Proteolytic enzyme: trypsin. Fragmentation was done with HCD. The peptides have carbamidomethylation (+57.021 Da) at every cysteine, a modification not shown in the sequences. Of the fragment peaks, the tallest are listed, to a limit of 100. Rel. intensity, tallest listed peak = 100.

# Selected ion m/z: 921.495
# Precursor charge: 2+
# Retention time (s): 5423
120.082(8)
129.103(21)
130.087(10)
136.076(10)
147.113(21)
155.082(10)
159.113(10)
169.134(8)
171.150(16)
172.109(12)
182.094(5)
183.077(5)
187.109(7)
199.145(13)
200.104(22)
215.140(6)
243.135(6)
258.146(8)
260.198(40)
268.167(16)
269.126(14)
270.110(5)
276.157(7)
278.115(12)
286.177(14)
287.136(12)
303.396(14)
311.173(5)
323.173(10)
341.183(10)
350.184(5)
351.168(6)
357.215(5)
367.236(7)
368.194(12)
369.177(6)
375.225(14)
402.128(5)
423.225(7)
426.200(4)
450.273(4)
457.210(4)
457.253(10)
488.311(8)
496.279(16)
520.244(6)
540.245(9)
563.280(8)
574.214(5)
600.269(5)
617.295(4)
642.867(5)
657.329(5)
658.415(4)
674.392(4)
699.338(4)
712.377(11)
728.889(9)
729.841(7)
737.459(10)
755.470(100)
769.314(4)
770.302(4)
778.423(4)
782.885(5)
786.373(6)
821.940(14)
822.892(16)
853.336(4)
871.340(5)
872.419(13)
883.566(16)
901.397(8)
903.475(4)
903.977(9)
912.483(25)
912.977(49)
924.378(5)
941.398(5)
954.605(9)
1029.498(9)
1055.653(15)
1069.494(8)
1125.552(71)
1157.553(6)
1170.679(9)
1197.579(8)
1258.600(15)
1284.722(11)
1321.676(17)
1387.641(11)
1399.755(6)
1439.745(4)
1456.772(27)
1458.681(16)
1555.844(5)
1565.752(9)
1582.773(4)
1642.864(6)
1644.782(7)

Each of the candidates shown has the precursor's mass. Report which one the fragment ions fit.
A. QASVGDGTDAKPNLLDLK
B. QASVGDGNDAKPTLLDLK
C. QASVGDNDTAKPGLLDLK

Pick C, QASVGDNDTAKPGLLDLK.

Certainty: 90%
Fragment matches:
mz,ion
147.113,y(1)
260.198,y(2)
375.225,y(3)
488.311,y(4)
658.415,y(6)
755.470,y(7)
883.566,y(8)
954.605,y(9)
1055.653,y(10)
1170.679,y(11)
1284.722,y(12)
642.867,y(12)++
1399.755,y(13)
1456.772,y(14)
728.889,y(14)++
1555.844,y(15)
778.423,y(15)++
1642.864,y(16)
821.940,y(16)++
200.104,b(2)
287.136,b(3)
1582.773,b(16)
129.103,y(1)-H2O
130.087,y(1)-NH3
357.215,y(3)-H2O
737.459,y(7)-H2O
1439.745,y(14)-NH3
182.094,b(2)-H2O
183.077,b(2)-NH3
269.126,b(3)-H2O
270.110,b(3)-NH3
368.194,b(4)-H2O
369.177,b(4)-NH3
426.200,b(5)-NH3
540.245,b(6)-H2O
769.314,b(8)-H2O
770.302,b(8)-NH3
871.340,b(9)-NH3
941.398,b(10)-H2O
1069.494,b(11)-H2O
1565.752,b(16)-NH3
782.885,b(16)-H2O++
172.109,a(2)
912.483,parent-H2O++
912.977,parent-NH3++
155.082,internal PG
159.113,internal SV-CO
187.109,internal SV
258.146,internal ASV
268.167,internal PGL
402.128,internal GDND
496.279,internal PGLLD